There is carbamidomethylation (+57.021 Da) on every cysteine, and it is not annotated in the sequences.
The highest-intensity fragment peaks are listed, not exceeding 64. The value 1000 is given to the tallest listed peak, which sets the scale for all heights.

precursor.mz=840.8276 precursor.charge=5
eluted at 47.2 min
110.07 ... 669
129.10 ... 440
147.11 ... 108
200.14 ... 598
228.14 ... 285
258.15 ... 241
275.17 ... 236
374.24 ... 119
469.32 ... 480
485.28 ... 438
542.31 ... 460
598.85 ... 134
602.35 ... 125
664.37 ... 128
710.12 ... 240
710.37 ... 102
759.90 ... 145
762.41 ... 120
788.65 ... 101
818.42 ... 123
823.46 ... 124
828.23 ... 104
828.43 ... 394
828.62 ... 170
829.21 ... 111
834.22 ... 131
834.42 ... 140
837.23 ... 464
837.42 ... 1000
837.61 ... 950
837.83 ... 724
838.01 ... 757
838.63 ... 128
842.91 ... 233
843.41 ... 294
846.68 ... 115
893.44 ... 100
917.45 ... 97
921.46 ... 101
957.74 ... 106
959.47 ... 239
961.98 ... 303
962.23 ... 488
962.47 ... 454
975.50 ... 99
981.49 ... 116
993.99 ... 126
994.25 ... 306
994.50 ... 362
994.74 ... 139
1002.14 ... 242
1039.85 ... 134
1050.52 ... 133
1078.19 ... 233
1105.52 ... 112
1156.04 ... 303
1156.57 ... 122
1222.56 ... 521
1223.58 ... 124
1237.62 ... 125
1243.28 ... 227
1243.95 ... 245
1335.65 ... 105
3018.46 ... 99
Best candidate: NLKYISIHNLEASLGVHTYELAM(+15.99)NHLGDMTSEEVVQK (prob. 0.90)
Error: +8.3 ppm | Matched intensity: 45% | Bond coverage: 16 of 36 | Measured neutral mass: 4199.102 Da
Assigned peaks: y1 at 147.11; y2 at 275.17; y3 at 374.24; y5 at 602.35; y7 at 818.42; y9 at 1050.52; y11 at 1222.56; y12 at 1335.65; y17^2 at 959.47; y19^2 at 1105.52; y20^2 at 1156.04; y27^3 at 1002.14; y28^3 at 1039.85; b2 at 228.14; b8^2 at 485.28; b9^2 at 542.31; b10^2 at 598.85; b18^3 at 664.37; b33^3 at 1243.28; y1-H2O at 129.10; y2-NH3 at 258.15; a2 at 200.14; precursor-H2O^5 at 837.23; precursor-NH3^5 at 837.42; immonium H at 110.07

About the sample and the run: The material is from Homo sapiens. Protease for the digest: trypsin. Fragmented by HCD.